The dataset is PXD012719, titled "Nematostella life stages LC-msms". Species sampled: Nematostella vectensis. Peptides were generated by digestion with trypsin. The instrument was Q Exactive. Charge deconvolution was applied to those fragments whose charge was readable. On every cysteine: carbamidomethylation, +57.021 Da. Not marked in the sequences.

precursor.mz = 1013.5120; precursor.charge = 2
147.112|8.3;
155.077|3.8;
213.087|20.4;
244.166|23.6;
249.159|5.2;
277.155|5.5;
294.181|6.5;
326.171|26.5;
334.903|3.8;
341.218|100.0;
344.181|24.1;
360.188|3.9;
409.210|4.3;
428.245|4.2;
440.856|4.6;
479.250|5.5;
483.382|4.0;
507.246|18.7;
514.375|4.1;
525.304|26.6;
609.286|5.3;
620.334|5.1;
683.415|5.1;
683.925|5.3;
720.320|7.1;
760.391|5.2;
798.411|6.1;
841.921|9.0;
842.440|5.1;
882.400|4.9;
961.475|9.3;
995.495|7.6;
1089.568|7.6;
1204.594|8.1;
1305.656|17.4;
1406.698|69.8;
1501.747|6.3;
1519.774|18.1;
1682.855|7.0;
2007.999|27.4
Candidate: ETLYITTDKYCIPSPPK (confident)
Molecular formula: C92H144N20O29S; Monoisotopic mass: 2025.0129 Da; Precursor mass error: -1.7 ppm; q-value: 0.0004; Protein: Uncharacterized protein (NEMVEDRAFT_v1g236748, A7RYG0); Location: 562-578
Labelled peaks:
147.112,y1
213.087,b2-18
244.166,y2
249.159,internal-LY-28
277.155,internal-LY
326.171,b3-18
341.218,y3
344.181,b3
428.245,y4
479.250,a4
507.246,b4
525.304,y5
620.334,b5
760.391,y13^2
798.411,y7
841.921,y14^2
961.475,y8
1089.568,y9
1204.594,y10
1305.656,y11
1406.698,y12
1501.747,b12
1519.774,y13
1682.855,y14